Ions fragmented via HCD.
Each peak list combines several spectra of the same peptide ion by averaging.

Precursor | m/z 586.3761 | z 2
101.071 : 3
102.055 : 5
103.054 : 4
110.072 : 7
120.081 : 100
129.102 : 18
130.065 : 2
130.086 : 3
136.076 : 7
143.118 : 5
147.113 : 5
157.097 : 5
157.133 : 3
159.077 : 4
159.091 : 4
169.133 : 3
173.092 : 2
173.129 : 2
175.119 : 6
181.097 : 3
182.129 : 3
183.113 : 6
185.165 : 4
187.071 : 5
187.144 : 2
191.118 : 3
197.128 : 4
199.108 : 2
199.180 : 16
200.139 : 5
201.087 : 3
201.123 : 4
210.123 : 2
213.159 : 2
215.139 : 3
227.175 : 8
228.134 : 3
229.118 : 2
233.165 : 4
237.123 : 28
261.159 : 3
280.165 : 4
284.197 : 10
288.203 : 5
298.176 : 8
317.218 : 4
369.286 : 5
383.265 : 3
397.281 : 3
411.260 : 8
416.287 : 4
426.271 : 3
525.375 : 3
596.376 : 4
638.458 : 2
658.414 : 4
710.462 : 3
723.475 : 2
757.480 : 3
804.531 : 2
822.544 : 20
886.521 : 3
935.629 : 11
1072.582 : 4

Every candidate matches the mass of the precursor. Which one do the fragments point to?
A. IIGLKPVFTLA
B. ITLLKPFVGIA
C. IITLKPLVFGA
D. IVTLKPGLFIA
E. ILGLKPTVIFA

E, peptide ILGLKPTVIFA.

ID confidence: 99%
Assignments: 120.081 Imm-F, 173.129 int TV-CO, 181.097 int PT-H2O, 183.113 int TV-H2O, 185.165 int VI-CO, 199.108 int PT, 199.180 a2, 201.123 int TV, 213.159 int VI, 227.175 b2, 233.165 int IF-CO, 237.123 y2, 261.159 int IF, 280.165 int PTV-H2O, 284.197 b3, 298.176 int PTV, 369.286 a4, 397.281 b4, 411.260 int PTVI, 426.271 int KPTV, 525.375 b5, 723.475 b7, 804.531 b8-H2O, 822.544 b8, 935.629 b9